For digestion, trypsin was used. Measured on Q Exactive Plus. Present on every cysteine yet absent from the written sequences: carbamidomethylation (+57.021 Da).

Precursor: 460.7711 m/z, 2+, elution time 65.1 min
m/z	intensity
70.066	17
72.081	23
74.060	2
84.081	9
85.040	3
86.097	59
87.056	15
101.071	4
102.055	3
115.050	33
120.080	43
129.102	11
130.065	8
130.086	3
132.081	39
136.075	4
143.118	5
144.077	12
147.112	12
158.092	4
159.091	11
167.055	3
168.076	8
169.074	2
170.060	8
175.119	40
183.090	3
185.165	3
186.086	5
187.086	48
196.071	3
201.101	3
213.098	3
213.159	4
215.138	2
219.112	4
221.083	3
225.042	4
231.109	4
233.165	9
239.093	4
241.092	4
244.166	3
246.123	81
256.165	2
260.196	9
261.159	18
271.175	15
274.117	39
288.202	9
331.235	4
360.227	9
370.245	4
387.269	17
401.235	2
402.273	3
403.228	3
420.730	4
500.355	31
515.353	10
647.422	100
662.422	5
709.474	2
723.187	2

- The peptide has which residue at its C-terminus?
  R (arginine).

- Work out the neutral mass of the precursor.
  919.528 Da, where the mass equals 2 times (m/z − 1.00728).

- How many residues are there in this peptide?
  The peptide is 7 residues long.

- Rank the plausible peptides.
  SWFLVLR
Match probability: 99%

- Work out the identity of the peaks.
  72.08 V immonium; 86.10 L/I immonium; 120.08 F immonium; 158.09 y1-17; 159.09 W immonium; 175.12 y1; 185.17 int. LV-28; 213.16 int. LV; 233.17 int. FL-28; 246.12 a2; 261.16 int. FL; 271.18 y2-17; 274.12 b2; 288.20 y2; 360.23 int. FLV; 370.25 y3-17; 387.27 y3; 500.36 y4; 647.42 y5

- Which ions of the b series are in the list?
  b2.

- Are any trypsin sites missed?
  No, none.

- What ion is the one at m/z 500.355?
  Identity of m/z 500.355: y4 - the last 4 residues (LVLR), charge 1+.